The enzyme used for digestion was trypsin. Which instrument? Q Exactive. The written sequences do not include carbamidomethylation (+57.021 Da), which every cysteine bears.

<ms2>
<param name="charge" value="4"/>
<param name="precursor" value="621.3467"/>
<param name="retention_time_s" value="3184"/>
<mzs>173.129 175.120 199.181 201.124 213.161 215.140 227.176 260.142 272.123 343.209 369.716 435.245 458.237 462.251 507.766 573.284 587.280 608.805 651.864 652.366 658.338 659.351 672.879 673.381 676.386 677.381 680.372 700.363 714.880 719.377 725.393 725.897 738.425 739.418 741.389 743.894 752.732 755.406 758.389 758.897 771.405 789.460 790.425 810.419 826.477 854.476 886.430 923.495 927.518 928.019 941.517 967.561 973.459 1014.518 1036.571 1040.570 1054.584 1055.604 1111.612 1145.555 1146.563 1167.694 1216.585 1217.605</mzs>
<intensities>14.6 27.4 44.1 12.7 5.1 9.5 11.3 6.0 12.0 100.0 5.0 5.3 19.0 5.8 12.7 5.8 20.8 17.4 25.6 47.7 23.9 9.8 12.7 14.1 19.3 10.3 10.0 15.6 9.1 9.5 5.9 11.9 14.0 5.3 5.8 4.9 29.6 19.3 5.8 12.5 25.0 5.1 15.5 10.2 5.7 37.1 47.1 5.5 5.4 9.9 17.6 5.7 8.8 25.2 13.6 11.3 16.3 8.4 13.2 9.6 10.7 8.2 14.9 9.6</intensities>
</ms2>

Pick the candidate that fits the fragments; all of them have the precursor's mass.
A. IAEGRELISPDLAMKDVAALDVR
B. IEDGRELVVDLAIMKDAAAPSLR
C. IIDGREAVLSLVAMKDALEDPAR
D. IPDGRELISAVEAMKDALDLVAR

Answer: C (IIDGREAVLSLVAMKDALEDPAR). How many b and y ions does each candidate match? 2 for A, 3 for B, 24 for C and 2 for D.

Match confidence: fairly confident, 90%
Marked peaks: 173.13 int(LS-CO) | 175.12 y1 | 199.18 a2 | 201.12 int(LS) | 213.16 int(VL) | 227.18 b2 | 260.14 int(MK) | 343.21 y3 | 458.24 y4 | 507.77 y9++ | 573.28 y10++ | 587.28 y5 | 608.81 y11++ | 658.34 y12++ | 700.36 y6 | 714.88 y13++ | 752.73 y21+++ | 755.41 b7 | 758.39 y14++ | 771.41 y7 | 790.43 y22+++ | 826.48 a8 | 854.48 b8 | 886.43 y8 | 967.56 b9 | 1014.52 y9 | 1036.57 b10-H2O | 1054.58 b10 | 1145.56 y10 | 1146.56 y10 M+1 | 1167.69 b11 | 1216.59 y11